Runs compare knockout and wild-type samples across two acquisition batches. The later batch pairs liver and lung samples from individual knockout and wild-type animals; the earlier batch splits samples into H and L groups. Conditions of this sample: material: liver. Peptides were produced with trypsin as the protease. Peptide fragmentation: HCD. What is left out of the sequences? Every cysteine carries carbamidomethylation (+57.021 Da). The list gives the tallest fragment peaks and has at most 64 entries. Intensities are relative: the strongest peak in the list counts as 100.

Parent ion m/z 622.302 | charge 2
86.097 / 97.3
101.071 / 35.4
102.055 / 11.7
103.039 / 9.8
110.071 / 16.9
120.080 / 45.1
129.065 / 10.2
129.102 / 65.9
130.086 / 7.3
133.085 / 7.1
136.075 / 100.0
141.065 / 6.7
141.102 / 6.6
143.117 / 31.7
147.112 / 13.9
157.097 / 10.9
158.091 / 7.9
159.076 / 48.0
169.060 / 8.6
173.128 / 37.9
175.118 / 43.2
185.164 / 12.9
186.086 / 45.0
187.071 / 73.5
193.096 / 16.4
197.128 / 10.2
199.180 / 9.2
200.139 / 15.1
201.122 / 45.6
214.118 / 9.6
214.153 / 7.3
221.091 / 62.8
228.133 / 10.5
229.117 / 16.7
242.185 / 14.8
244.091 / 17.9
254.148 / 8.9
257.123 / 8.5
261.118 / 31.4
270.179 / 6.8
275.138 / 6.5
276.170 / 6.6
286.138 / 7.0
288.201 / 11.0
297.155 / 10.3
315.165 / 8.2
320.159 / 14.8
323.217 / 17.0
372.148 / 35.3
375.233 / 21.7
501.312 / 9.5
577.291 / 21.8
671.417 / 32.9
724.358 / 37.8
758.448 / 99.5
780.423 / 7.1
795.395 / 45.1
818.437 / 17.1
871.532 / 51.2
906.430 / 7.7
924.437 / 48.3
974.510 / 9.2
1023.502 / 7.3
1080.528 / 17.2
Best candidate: YGVEAFSDSLR (99%)
PTMs: none
Elemental formula: C55H82N14O19
Monoisotopic mass: 1242.5881 Da
Cleavages seen: 9 of 10
Measured neutral mass: 1242.589 Da
Order taken from the database: S7-D8
Explained peaks: 175.118 = y1, 288.201 = y2, 375.233 = y3, 577.291 = y5, 724.358 = y6, 795.395 = y7, 924.437 = y8, 1023.502 = y9, 1080.528 = y10, 221.091 = b2, 320.159 = b3, 158.091 = y1-NH3, 906.430 = y8-H2O, 193.096 = a2, 286.138 = GVE internal, 86.097 = imm(L/I), 102.055 = imm(E), 120.080 = imm(F), 136.075 = imm(Y)